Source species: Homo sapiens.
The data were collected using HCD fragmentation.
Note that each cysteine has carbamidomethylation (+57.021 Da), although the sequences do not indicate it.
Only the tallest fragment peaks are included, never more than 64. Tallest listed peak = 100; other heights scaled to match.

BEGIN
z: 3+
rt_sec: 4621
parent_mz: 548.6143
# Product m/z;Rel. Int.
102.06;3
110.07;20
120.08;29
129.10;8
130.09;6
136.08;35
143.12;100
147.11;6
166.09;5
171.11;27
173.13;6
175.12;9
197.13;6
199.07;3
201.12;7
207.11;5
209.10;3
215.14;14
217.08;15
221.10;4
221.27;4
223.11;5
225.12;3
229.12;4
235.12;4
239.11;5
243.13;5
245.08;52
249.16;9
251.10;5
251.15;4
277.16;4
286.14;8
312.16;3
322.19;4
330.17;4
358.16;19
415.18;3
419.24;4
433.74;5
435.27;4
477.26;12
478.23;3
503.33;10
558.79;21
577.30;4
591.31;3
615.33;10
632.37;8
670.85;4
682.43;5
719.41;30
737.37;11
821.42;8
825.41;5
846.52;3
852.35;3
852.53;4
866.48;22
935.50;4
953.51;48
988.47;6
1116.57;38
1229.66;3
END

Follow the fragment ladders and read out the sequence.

Since the precursor at m/z 548.6143 has charge 3+, its neutral mass is 1642.821 Da.

y ions read from the C-terminal end; the starting point is water plus a proton (19.018):
y1 147.11: +128.09 = K
y 503.33: +356.22 = a gap, not read here
y 632.37: +129.04 = E
y 719.41: +87.04 = S
y 866.48: +147.07 = F
y 953.51: +87.03 = S
y 1116.57: +163.06 = Y
y 1229.66: +113.09 = L/I
Delta mass, final y ion to intact peptide (MH+): 414.17 = a gap, not read here

Stepping through the b ions from the N-terminus, beginning from a proton (1.007):
b2 171.11: +170.10 = a gap, perhaps A + V, or G + L/I
b3 286.14: +115.03 = D
b4 415.18: +129.04 = E

These steps get as far as [gap 170.10]DELYSFSE[gap 356.22]K, leaving the gaps open. Each L may be isoleucine.

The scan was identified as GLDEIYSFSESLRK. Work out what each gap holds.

- GL: calculated 170.106, observed 170.10
- SLR: calculated 356.217, observed 356.22
Peptide mass: 1642.820 Da (calculated).

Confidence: high, 99%
Peak labels: 102.06 [imm(E)], 120.08 [imm(F)], 129.10 [y_1-18], 130.09 [y_1-17], 136.08 [imm(Y)], 143.12 [a_2], 147.11 [y_1], 171.11 [b_2], 173.13 [SL-28 internal], 199.07 [SE-18 internal], 201.12 [SL internal], 215.14 [EI-28 internal], 217.08 [SE internal], 223.11 [YS-28 internal], 225.12 [EI-18 internal], 229.12 [LD internal], 243.13 [EI internal], 245.08 [DE internal], 249.16 [IY-28 internal], 251.10 [YS internal], 277.16 [IY internal], 286.14 [b_3], 312.16 [ESL-18 internal], 330.17 [ESL internal], 358.16 [LDE internal], 415.18 [b_4], 433.74 [y_7^2], 477.26 [y_8^2], 503.33 [y_4], 558.79 [y_9^2], 615.33 [y_10^2], 632.37 [y_5], 670.85 [y_11-18^2], 719.41 [y_6], 737.37 [y_12^2], 866.48 [y_7], 935.50 [y_8-18], 953.51 [y_8], 1116.57 [y_9], 1229.66 [y_10]